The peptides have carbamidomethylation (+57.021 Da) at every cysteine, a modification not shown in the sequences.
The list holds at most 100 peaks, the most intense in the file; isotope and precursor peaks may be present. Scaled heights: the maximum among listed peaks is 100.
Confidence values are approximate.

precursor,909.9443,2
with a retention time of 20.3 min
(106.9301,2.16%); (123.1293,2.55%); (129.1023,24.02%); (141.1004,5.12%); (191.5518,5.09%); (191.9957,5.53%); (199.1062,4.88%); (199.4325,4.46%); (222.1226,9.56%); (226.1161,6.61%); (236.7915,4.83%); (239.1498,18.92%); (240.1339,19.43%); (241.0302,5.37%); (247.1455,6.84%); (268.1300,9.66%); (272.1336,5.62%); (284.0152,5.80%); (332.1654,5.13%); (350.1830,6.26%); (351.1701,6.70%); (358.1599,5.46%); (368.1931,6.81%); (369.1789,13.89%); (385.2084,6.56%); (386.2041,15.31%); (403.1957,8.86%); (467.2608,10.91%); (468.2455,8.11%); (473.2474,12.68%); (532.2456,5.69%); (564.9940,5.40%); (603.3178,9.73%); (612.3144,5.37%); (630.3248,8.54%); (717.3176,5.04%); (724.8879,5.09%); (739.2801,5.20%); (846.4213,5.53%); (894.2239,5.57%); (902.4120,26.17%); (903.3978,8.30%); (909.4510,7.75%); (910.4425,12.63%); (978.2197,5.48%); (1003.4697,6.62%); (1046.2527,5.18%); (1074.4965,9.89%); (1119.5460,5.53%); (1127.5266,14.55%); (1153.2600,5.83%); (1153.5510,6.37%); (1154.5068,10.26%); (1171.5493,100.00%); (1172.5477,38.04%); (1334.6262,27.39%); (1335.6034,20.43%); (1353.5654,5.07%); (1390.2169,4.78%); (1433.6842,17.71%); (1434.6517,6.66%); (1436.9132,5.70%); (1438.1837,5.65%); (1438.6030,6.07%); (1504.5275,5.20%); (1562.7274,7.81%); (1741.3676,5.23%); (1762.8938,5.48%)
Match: QKEVYPATPACTPSNR [almost certain, 99%]
Modifications: only the fixed ones | Error: +0.6 ppm | Share of listed intensity explained: 54% | Backbone bonds with an ion: 8 of 15
Interpreted peaks: [(1171.5493, "y11"), (1172.5477, "y11 isotope"), (1334.6262, "y12"), (902.4120, "y8"), (240.1339, "b2-NH3"), (239.1498, "b2-H2O"), (1433.6842, "y13"), (386.2041, "b3"), (369.1789, "b3-NH3"), (473.2474, "y4"), (467.2608, "b4-H2O"), (1154.5068, "y11-NH3"), (1074.4965, "y10"), (630.3248, "b5-H2O"), (468.2455, "b4-NH3"), (1562.7274, "y14"), (368.1931, "b3-H2O"), (1003.4697, "y9"), (1153.5510, "y11-H2O"), (272.1336, "y2-NH3"), (199.1062, "int TP")]

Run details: Fragmented using HCD. Origin: chemical peptide synthesis.